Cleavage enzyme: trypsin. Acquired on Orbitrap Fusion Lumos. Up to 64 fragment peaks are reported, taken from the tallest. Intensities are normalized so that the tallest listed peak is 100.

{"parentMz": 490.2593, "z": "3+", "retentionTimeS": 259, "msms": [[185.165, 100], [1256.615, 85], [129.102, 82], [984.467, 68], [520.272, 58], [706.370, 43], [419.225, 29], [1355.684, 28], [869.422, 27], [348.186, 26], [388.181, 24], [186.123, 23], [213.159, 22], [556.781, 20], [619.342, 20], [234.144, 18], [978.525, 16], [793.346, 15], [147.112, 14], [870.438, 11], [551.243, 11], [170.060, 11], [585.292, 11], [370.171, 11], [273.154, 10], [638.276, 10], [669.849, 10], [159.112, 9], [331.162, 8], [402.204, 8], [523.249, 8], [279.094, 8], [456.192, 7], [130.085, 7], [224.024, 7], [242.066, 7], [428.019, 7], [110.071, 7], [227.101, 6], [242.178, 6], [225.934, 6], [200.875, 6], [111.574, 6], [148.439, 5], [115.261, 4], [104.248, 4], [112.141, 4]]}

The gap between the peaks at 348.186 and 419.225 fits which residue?
Observed 71.039, residue mass 71.037, matched to alanine (A).

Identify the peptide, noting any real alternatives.
IVSGKDYTVSANSK
Match confidence: 0.99
Alternatives: none close

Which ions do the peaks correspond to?
147.112 = y1+, 234.144 = y2+, 348.186 = y3+, 419.225 = y4+, 706.370 = y7+, 984.467 = y9+, 556.781 = y10++, 585.292 = y11++, 1256.615 = y12+, 1355.684 = y13+, 213.159 = b2+, 129.102 = y1-H2O+, 130.085 = y1-NH3+, 331.162 = y3-NH3+, 185.165 = a2+, 186.123 = internal-GK, 273.154 = internal-SGK, 388.181 = internal-SGKD